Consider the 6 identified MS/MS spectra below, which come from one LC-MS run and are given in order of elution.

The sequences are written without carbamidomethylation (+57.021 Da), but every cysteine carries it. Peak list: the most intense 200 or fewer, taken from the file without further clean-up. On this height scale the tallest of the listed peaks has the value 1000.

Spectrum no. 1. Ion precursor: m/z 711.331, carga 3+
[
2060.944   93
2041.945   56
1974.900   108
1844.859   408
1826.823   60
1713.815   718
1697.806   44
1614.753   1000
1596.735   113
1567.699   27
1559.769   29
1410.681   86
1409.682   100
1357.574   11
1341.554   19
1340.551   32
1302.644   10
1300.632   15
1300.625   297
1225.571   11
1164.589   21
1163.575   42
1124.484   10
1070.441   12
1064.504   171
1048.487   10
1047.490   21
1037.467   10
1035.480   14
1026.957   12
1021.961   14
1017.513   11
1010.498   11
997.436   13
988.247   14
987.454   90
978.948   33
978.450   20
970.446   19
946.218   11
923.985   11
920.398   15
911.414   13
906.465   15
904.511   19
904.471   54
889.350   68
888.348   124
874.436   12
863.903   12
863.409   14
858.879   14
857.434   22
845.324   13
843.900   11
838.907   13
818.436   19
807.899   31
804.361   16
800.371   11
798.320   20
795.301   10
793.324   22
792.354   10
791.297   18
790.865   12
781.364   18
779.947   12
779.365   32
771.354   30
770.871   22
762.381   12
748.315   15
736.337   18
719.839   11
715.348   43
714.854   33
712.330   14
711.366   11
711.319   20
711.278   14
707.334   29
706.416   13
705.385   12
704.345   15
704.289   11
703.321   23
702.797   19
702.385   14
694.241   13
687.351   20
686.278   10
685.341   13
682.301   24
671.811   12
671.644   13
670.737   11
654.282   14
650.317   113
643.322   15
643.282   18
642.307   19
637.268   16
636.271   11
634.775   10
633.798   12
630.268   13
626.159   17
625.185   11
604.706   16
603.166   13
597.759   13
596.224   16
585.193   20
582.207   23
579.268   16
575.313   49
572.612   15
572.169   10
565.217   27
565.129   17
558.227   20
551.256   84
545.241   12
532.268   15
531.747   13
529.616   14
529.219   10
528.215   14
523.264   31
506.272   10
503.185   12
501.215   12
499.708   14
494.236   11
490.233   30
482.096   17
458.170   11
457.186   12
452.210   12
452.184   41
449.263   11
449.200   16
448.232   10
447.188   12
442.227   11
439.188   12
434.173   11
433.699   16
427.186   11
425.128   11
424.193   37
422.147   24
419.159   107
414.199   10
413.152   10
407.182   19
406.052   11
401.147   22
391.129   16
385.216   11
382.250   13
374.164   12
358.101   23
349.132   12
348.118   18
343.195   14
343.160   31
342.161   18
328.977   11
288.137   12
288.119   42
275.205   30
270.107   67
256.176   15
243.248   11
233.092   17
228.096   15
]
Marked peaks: y(2)+ 275.21 | y(5)+ 575.31 | y(8)+ 904.47 | y(9)+ 1064.50 | y(10)+ 1163.58 | y(11)+ 1300.63 | y(12)++ 714.85 | y(13)++ 779.37 | y(14)+ 1614.75 | y(15)+ 1713.82 | y(16)+ 1844.86 | y(17)++ 987.45 | y(18)+ 2060.94 | b(3)+ 288.12 | b(4)+ 419.16 | b(7)+ 704.29 | y(11)-NH3++ 642.31 | y(14)-H2O+ 1596.74 | y(17)-H2O++ 978.45 | y(17)-NH3++ 978.95 | y(18)-H2O++ 1021.96 | b(3)-H2O+ 270.11 | b(4)-H2O+ 401.15 | b(7)-H2O+ 686.28 | int(MVG) 288.14 | int(VGEQ) 414.20 | int(SEMV) 447.19 | int(EQHV) 494.24
Ranked matches:
- ASEMVGEQHVCSLEQGDKK 0.99
Bond coverage: 13 of 18; Stretches of unproven order: S12-E14, Q15-D17

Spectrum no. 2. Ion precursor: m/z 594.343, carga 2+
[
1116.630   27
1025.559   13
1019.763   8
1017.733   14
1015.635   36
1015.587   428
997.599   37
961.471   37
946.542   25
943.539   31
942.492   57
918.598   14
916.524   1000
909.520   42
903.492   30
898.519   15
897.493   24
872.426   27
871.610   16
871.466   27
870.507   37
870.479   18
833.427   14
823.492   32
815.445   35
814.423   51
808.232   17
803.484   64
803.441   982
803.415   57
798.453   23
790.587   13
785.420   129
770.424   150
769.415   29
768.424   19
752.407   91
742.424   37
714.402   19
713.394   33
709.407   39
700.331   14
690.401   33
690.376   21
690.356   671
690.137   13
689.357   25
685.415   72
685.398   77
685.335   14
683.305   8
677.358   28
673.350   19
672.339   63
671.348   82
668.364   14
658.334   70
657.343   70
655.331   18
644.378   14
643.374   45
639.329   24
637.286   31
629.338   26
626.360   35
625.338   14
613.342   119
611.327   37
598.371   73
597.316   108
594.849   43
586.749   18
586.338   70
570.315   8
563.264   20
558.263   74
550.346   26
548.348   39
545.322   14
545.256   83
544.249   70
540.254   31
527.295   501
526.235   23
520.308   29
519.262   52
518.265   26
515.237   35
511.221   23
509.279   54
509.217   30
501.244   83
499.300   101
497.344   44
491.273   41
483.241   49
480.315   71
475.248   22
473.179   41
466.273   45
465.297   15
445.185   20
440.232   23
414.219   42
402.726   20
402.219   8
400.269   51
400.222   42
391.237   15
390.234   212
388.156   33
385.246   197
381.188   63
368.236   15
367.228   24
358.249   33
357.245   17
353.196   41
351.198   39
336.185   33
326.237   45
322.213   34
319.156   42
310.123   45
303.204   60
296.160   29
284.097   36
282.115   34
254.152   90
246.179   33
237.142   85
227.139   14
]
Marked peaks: y(2)+ 246.18 | y(3)+ 303.20 | y(4)+ 390.23 | y(5)+ 527.30 | y(6)+ 690.36 | y(7)+ 803.44 | y(7)++ 402.22 | y(8)+ 916.52 | y(9)+ 1015.59 | y(10)+ 1116.63 | b(4)+ 385.25 | b(7)+ 798.45 | b(9)+ 942.49 | y(5)-H2O+ 509.28 | y(6)-H2O+ 672.34 | y(7)-H2O+ 785.42 | y(8)-H2O+ 898.52 | y(9)-H2O+ 997.60 | y(9)-H2O++ 499.30 | b(3)-H2O+ 254.15 | b(4)-H2O+ 367.23 | b(5)-H2O+ 480.32 | b(6)-H2O+ 643.37 | int(HSGV) 381.19 | int(YHSG) 445.19 | int(LYHS) 501.24 | y(4)+ iso1 391.24 | b(6)-H2O+ iso1 644.38
Ranked matches:
- ATVLLYHSGVK 0.99
Bond coverage: 9 of 10; Stretches of unproven order: V10-K11

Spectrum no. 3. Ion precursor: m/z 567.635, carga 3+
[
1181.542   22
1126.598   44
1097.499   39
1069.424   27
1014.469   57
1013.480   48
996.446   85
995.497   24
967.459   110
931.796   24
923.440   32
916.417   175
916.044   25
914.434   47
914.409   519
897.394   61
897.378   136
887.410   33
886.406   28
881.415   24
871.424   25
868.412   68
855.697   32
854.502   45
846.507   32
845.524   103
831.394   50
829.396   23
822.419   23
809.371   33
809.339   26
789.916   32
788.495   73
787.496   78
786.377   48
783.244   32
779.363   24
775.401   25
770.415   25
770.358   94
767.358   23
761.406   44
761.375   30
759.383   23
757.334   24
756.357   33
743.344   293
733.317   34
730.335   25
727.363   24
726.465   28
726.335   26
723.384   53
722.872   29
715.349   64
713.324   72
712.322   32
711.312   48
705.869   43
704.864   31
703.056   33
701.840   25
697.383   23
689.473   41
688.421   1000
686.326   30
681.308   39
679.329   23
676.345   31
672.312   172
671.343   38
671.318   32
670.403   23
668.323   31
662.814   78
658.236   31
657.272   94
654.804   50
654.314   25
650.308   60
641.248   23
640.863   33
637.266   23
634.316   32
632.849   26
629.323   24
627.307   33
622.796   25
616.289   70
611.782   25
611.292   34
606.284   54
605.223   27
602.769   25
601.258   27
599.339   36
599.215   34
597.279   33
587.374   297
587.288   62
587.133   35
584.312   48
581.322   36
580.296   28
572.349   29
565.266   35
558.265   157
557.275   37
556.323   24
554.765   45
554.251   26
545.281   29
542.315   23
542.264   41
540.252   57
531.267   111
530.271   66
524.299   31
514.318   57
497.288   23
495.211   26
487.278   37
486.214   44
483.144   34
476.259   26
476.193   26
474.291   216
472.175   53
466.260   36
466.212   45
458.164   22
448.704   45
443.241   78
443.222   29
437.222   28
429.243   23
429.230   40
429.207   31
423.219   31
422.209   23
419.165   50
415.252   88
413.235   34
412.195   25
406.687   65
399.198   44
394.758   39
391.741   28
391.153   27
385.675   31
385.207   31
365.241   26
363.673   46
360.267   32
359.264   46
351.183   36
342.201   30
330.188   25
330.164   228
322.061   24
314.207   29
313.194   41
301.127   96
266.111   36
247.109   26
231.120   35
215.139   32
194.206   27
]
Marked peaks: y(3)+ 359.26 | y(4)+ 474.29 | y(5)+ 587.37 | y(6)+ 688.42 | y(7)+ 787.50 | b(5)+ 558.27 | b(7)+ 672.31 | b(8)+ 743.34 | b(10)+ 914.41 | b(11)+ 1013.48 | y(12)-NH3+ 1126.60 | y(15)-NH3++ 770.42 | b(5)-H2O+ 540.25 | b(6)-H2O+ 597.28 | b(10)-NH3+ 897.38 | b(10)-H2O++ 448.70 | b(11)-NH3+ 996.45 | b(12)-NH3+ 1097.50 | b(14)-H2O++ 662.81 | a(5)+ 530.27 | a(8)+ 715.35 | int(TL) 215.14 | int(YH) 301.13 | int(VTL) 314.21 | int(TLD) 330.16 | int(LDL) 342.20 | y(7)+ iso1 788.50
Ranked matches:
- SGIYHGGANGVTLDLVK 0.99
Bond coverage: 8 of 16; Stretches of unproven order: S1-H5, N9-G10, L15-K17

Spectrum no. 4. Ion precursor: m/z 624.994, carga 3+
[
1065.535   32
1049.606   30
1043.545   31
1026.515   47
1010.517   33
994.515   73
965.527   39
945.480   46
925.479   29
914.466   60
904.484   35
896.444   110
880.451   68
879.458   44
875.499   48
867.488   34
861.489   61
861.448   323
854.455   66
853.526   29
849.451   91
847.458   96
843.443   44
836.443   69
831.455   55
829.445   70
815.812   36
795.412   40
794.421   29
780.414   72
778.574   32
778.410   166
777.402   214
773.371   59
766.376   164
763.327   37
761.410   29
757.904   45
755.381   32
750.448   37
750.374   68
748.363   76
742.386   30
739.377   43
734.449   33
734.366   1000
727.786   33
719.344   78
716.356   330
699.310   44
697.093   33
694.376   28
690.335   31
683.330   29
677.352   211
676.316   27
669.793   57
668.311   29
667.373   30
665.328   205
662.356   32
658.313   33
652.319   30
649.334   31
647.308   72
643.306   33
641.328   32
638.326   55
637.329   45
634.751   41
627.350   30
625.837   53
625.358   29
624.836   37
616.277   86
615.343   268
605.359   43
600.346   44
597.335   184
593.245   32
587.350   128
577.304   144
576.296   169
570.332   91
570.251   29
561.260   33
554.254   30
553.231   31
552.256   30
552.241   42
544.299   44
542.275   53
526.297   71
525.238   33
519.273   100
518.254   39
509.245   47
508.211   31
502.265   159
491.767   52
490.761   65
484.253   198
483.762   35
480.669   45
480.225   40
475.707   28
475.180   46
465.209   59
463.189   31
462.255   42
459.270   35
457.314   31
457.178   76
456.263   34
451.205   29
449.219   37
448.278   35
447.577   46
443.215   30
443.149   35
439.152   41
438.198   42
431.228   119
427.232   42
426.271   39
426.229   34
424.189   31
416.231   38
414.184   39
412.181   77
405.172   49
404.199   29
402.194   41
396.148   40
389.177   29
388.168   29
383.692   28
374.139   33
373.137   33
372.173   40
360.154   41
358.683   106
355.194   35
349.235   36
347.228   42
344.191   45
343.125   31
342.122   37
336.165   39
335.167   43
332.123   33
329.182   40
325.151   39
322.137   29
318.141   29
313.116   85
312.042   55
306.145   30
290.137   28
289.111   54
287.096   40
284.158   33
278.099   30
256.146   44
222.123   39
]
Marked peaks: y(3)+ 347.23 | y(4)+ 462.26 | y(5)+ 519.27 | y(6)+ 576.30 | y(7)+ 677.35 | y(8)+ 734.37 | y(9)+ 847.46 | y(10)+ 994.52 | y(13)++ 665.33 | y(17)++ 880.45 | b(6)+ 615.34 | b(8)+ 879.46 | b(9)+ 1026.52 | y(8)-H2O+ 716.36 | y(8)-H2O++ 358.68 | y(9)-H2O+ 829.45 | y(15)-H2O++ 773.37 | b(5)-H2O+ 526.30 | b(6)-H2O+ 597.34 | b(8)-H2O+ 861.45 | a(6)+ 587.35 | int(FSA) 306.15 | int(SAY) 322.14 | int(IGTG) 329.18 | int(PVFS) 431.23 | int(PVFSA) 502.27
Ranked matches:
- IPVFSAYTFIGTGGDSIK 0.99
Bond coverage: 11 of 17; Stretches of unproven order: P2-S5, Y7-T8, S16-K18

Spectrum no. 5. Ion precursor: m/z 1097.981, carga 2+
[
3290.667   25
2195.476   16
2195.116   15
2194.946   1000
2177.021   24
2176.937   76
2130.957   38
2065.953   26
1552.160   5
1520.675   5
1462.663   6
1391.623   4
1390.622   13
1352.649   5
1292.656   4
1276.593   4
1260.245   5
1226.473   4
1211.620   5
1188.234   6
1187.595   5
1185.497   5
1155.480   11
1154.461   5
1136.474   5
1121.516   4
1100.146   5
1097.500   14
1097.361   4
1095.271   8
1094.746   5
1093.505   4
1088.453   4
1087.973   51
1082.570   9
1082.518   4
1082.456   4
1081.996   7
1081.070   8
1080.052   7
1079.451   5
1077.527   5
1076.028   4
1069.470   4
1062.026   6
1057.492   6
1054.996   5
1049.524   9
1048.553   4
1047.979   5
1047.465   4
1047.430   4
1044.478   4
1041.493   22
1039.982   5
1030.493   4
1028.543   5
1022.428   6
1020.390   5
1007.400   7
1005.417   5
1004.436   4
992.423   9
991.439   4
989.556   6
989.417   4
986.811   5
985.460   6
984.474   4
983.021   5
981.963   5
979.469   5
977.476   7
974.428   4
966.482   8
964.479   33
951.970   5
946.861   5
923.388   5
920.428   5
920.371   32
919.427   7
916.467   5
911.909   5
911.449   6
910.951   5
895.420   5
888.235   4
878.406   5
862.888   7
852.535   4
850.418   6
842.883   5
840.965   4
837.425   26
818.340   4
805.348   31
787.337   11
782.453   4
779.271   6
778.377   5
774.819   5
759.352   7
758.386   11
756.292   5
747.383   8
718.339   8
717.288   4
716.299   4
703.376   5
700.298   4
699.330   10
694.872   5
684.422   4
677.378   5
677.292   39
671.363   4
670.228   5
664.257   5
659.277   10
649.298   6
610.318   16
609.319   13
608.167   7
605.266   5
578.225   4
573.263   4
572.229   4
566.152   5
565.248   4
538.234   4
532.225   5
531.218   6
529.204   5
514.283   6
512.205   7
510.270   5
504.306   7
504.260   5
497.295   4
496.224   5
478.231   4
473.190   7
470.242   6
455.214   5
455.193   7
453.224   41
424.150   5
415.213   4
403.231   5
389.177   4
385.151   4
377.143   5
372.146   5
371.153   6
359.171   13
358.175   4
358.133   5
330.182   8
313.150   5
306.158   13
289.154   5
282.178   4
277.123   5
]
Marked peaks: y(2)+ 306.16 | y(3)+ 453.22 | y(5)+ 609.32 | y(7)+ 837.43 | y(8)+ 984.47 | y(9)+ 1041.49 | y(12)+ 1390.62 | y(21)++ 1047.47 | b(5)+ 358.18 | b(8)+ 677.29 | b(10)+ 805.35 | b(11)+ 920.37 | b(12)+ 1007.40 | b(13)+ 1154.46 | b(6)-H2O+ 455.19 | b(7)-H2O+ 512.21 | b(8)-H2O+ 659.28 | b(9)-H2O+ 716.30 | b(10)-H2O+ 787.34 | b(13)-H2O+ 1136.47 | a(8)+ 649.30 | p+ 2194.95 | y(12)+ iso1 1391.62
Ranked matches:
- TGGAADGFGADSFGM[+15.9949]DLGVFMR 0.90
Bond coverage: 12 of 21; Stretches of unproven order: G2-A5, D6-F8, G9-A10, D16-L17, G18-V19, M21-R22

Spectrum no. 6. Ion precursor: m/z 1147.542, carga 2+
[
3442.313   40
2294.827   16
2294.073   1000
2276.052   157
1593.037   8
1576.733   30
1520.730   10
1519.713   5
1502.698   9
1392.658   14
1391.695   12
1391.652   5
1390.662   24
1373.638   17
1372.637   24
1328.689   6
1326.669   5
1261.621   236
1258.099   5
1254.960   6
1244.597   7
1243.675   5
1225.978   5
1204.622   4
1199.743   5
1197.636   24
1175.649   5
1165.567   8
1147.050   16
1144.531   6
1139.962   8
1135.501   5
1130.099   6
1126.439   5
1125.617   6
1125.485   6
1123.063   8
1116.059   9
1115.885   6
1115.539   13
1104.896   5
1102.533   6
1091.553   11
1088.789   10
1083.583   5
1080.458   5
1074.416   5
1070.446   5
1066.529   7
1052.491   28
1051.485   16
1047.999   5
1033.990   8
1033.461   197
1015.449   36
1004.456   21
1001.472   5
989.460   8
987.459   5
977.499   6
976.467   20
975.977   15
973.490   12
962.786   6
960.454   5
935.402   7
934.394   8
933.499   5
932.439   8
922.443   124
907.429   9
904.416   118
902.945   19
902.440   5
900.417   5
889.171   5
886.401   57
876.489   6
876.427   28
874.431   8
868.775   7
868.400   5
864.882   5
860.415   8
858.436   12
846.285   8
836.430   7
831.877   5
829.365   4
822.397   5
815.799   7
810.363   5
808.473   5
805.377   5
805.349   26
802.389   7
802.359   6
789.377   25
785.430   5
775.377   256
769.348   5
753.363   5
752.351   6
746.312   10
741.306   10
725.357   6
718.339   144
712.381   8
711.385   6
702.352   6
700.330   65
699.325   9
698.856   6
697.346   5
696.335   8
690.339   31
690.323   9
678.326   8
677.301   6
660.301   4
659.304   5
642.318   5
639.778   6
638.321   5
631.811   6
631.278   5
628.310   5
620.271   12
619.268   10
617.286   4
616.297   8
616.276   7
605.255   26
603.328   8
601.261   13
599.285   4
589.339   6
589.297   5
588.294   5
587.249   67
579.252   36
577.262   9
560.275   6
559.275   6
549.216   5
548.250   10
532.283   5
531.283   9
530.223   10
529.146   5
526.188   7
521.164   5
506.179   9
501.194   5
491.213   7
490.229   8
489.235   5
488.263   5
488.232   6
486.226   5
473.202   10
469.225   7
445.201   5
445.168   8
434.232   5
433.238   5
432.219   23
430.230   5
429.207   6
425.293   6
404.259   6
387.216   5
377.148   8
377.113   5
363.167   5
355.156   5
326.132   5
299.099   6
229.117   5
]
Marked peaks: y(3)+ 432.22 | y(4)+ 579.25 | y(5)+ 678.33 | y(6)+ 775.38 | y(7)+ 922.44 | y(8)+ 1051.49 | y(10)+ 1261.62 | y(11)+ 1390.66 | y(12)+ 1576.73 | y(15)++ 902.44 | y(16)++ 975.98 | b(2)+ 229.12 | b(4)+ 491.21 | b(6)+ 605.26 | b(7)+ 718.34 | b(8)+ 904.42 | b(9)+ 1033.46 | b(12)+ 1372.64 | b(13)+ 1519.71 | y(10)-NH3+ 1244.60 | y(11)-CH4SO+ 1326.67 | b(3)-H2O+ 326.13 | b(4)-H2O+ 473.20 | b(5)-H2O+ 530.22 | b(6)-H2O+ 587.25 | b(7)-H2O+ 700.33 | b(8)-H2O+ 886.40 | b(9)-H2O+ 1015.45 | a(6)+ 577.26 | a(7)+ 690.34 | a(8)+ 876.43 | p-CH4SO++ 1115.54 | p+ 2294.07 | int(EPIE) 469.23 | int(PVM[+15.9949]EQ) 601.26 | b(12)+ iso1 1373.64
Ranked matches:
- EVDFGGLWEPIEFPVM[+15.9949]EQR 0.99
Bond coverage: 13 of 18; Stretches of unproven order: E1-V2, P10-I11, E17-R19

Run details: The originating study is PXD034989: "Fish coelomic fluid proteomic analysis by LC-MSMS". The protease here was trypsin. Mass spectrometer: timsTOF Pro.